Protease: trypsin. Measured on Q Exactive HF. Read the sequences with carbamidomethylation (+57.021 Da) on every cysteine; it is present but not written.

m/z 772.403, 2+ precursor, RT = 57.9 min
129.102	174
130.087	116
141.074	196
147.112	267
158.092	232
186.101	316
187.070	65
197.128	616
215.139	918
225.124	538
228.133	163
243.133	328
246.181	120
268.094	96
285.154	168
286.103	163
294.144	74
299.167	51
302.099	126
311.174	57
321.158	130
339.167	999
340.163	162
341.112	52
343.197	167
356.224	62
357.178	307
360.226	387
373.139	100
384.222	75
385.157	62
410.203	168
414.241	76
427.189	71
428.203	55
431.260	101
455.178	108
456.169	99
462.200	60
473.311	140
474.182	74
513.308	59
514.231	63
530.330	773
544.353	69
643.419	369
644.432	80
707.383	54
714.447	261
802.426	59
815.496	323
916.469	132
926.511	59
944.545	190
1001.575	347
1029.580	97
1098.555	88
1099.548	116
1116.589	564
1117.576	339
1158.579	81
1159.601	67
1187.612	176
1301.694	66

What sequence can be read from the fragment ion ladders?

For precursor m/z 772.403 and charge 2+: neutral mass 1542.791 Da.

Starting from water plus a proton (19.018), the y series reads from the C-terminus:
y1 147.112: +128.094 = K
y2 246.181: +99.069 = V
y3 360.226: +114.045 = N
y4 473.311: +113.085 = L/I
y5 530.330: +57.019 = G
y6 643.419: +113.089 = L/I
y7 714.447: +71.028 = A
y8 815.496: +101.049 = T
y9 944.545: +129.049 = E
y10 1001.575: +57.030 = G
y11 1116.589: +115.014 = a mass that would fit D
y12 1187.612: +71.023 = A
Remaining mass between the last y ion and MH+: 356.19 = an unread stretch

Reading from the N-terminal end, the b series starts at a proton (1.007):
b2 243.133: +242.126 = maybe E + L/I, or K + N; order not shown
b3 357.178: +114.045 = N

Result: (242.126 Da)NA(115.014 Da)GETALGLNVK, incomplete where a mass is shown. Leu and Ile weigh the same, so both are written L.

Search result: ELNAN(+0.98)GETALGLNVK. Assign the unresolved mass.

EL weighs 242.127, for the gap of 242.126.
N(+0.98) weighs 115.027, for the gap of 115.014.
The peptide's calculated mass is 1542.789 Da.

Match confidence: firm, 99%
Marked peaks: y1 at 147.11, y2 at 246.18, y3 at 360.23, y4 at 473.31, y5 at 530.33, y6 at 643.42, y7 at 714.45, y8 at 815.50, y9 at 944.55, y10 at 1001.58, y11 at 1116.59, y12 at 1187.61, y13 at 1301.69, b2 at 243.13, b3 at 357.18, y1-H2O at 129.10, y1-NH3 at 130.09, y3-NH3 at 343.20, y5-NH3 at 513.31, y11-NH3 at 1099.55, b2-H2O at 225.12, b3-H2O at 339.17, b4-H2O at 410.20, a2 at 215.14, internal-AN(+0.98) at 187.07, internal-LN at 228.13, internal-GLN at 285.15, internal-N(+0.98)GE at 302.10, internal-GLNV at 384.22